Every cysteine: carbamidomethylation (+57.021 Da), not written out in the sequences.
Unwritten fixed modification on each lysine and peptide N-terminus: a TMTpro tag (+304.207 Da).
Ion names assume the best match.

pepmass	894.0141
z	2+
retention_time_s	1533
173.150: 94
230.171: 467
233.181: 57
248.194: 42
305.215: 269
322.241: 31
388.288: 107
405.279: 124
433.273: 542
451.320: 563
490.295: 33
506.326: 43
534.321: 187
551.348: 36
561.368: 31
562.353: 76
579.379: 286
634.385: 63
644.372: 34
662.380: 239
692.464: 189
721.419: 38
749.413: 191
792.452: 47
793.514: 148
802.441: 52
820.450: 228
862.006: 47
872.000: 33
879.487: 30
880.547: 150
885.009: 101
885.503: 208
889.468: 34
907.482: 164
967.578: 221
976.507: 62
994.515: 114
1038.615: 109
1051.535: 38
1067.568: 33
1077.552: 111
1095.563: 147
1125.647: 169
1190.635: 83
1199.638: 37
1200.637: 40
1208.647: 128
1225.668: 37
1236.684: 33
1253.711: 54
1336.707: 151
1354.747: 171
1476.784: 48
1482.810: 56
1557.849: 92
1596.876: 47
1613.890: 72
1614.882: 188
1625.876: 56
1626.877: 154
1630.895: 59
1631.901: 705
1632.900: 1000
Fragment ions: 451.320 = y(1) +K; 579.379 = y(2) +Q; 692.464 = y(3) +L; 793.514 = y(4) +T; 880.547 = y(5) +S; 967.578 = y(6) +S; 1038.615 = y(7) +A; 1125.647 = y(8) +S; 1253.711 = y(9) +Q; 1354.747 = y(10) +T; 433.273 = b(1) +Q; 534.321 = b(2) +T; 662.380 = b(3) +Q; 749.413 = b(4) +S; 820.450 = b(5) +A; 907.482 = b(6) +S; 994.515 = b(7) +S; 1095.563 = b(8) +T; 1208.647 = b(9) +L; 1336.707 = b(10) +Q; 561.368 = y(2)-H2O; 562.353 = y(2)-NH3; 1236.684 = y(9)-NH3; 644.372 = b(3)-H2O; 802.441 = b(5)-H2O; 889.468 = b(6)-H2O; 976.507 = b(7)-H2O; 1077.552 = b(8)-H2O; 1190.635 = b(9)-H2O; 405.279 = a(1); 506.326 = a(2); 634.385 = a(3); 721.419 = a(4); 792.452 = a(5); 879.487 = a(6); 1067.568 = a(8); 885.009 = precursor-H2O 2+; 885.503 = precursor-NH3 2+; 305.215 = cleaved tag
Ranked matches:
1. QTQSASSTLQK [0.99]
Mods: only the fixed ones
Formula: C63[13C]14H133N17[15N]4O26
Monoisotopic mass: 1786.0082 Da
Share of listed intensity explained: 61%
Bond coverage: 10 of 10
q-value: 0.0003
From protein: Mitogen-activated protein kinase kinase kinase kinase 4 (MAP4K4, O95819)
Protein positions: 839-849
Taxon: Homo sapiens
Measured neutral mass: 1786.014 Da

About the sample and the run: This sample is of Homo sapiens origin. Recorded for this sample: material: cells; health: childhood B cell precursor acute lymphoblastic leukemia; extract: soluble protein after heat treatment; fraction: 57. Enzyme: trypsin. Run on Q Exactive HF, fragmented with HCD.